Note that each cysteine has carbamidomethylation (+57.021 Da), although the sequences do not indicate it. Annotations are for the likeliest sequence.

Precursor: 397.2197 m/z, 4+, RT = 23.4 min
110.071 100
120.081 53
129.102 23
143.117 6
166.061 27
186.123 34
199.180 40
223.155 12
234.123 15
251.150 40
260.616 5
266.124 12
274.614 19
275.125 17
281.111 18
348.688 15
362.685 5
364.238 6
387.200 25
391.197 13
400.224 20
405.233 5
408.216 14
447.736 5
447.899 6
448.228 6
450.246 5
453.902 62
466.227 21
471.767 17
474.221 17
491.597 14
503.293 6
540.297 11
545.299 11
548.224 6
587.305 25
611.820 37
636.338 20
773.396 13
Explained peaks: immonium H (110.071), immonium F (120.081), GK internal (186.123), a2 (199.180), b4^2 (251.150), HQ internal (266.124), HH internal (275.125), y2 (281.111), b3 (364.238), y7^2 (387.200), y3-H2O (391.197), y11^3 (408.216), HQAI internal (450.246), y12^3 (453.902), y4 (466.227), HHQA internal (474.221), y13^3 (491.597), y11^2 (611.820), y6 (636.338), y7 (773.396)
Best candidate: LIHHQAIHGIGKFD
ID confidence: confident, 99%
Chemical formula: C73H112N22O18
Theoretical neutral mass: 1584.8525 Da
Mass error: -1.8 ppm
Share of listed intensity explained: 70%
Observed mass: 1584.850 Da
Termini: one end was not made by the enzyme
Residues the ladder does not order: Q5-I7, G9-I10, G11-K12, F13-D14

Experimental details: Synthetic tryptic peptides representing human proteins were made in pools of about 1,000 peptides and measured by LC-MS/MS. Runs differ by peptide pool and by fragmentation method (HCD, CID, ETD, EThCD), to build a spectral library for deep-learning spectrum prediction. Recorded for this sample: run type: standard; material: synthetic tryptic peptide pool. Mass spectrometer Orbitrap Fusion ETD, fragmentation HCD. The sample consists of synthetic peptides.